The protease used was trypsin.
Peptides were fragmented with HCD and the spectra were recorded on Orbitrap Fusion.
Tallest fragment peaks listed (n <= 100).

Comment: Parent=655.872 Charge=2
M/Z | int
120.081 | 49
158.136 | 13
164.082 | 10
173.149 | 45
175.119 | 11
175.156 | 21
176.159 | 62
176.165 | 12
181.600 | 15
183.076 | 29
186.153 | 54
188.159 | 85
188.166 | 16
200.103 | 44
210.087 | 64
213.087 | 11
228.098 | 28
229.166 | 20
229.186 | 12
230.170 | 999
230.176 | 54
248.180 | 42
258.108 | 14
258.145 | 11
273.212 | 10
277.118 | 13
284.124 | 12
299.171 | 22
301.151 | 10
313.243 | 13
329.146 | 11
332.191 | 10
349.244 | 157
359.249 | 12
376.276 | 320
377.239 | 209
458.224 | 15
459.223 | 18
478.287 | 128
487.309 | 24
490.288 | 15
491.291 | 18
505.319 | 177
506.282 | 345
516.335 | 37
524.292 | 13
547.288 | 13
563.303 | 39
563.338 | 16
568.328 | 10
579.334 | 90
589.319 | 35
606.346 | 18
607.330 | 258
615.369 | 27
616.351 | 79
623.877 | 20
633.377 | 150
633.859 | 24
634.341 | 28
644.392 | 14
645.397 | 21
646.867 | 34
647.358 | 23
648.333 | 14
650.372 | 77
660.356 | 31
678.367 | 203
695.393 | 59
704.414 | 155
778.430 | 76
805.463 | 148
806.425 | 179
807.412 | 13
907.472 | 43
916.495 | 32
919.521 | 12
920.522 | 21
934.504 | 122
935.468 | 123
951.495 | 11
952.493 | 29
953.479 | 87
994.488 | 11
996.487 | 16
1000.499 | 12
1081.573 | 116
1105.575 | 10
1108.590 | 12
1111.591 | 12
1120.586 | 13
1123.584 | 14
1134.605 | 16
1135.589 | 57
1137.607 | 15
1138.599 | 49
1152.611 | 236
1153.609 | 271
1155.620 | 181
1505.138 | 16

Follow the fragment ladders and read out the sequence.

Charge 2+ and m/z 655.872 put the neutral mass of the precursor at 1309.729 Da.

y series, reading in from the C-terminus, initial value water plus a proton (19.018):
y1 376.276: +357.258 = K(+229.16)
y2 505.319: +129.043 = E
y3 633.377: +128.058 = Q
y4 704.414: +71.037 = A
y5 805.463: +101.049 = T
y6 934.504: +129.041 = E
Step from the final y ion to the whole peptide (MH+): 376.23 = F with the terminal +229.16

Start at 1.007 (a proton) and follow the b series from the N-terminus:
b1 377.239: +376.232 = F with the terminal +229.16
b2 506.282: +129.043 = E
b3 607.330: +101.048 = T
b4 678.367: +71.037 = A
b5 806.425: +128.058 = Q
b6 935.468: +129.043 = E
(MH+ - H2O) less the final b ion: 357.26 = K(+229.16)

The matched peptide is [+229.1629]-FETAQEK[+229.1629], calculated mass 1309.728 Da.

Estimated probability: 99%
Ions assigned:
ion	m/z
immonium F	120.081
int(AQ)	200.103
cleaved tag	230.170
int(QE)	258.108
int(TAQ)	301.151
int(AQE)	329.146
a1	349.244
y1-NH3	359.249
y1	376.276
b1	377.239
a2	478.287
y2-H2O	487.309
y2	505.319
b2	506.282
a3	579.334
b3-H2O	589.319
b3	607.330
y3-H2O	615.369
y3-NH3	616.351
y3	633.377
p-H2O²⁺	646.867
p-NH3²⁺	647.358
a4	650.372
b4-H2O	660.356
b4	678.367
y4	704.414
a5	778.430
y5	805.463
b5	806.425
a6	907.472
y6-H2O	916.495
y6	934.504
b6	935.468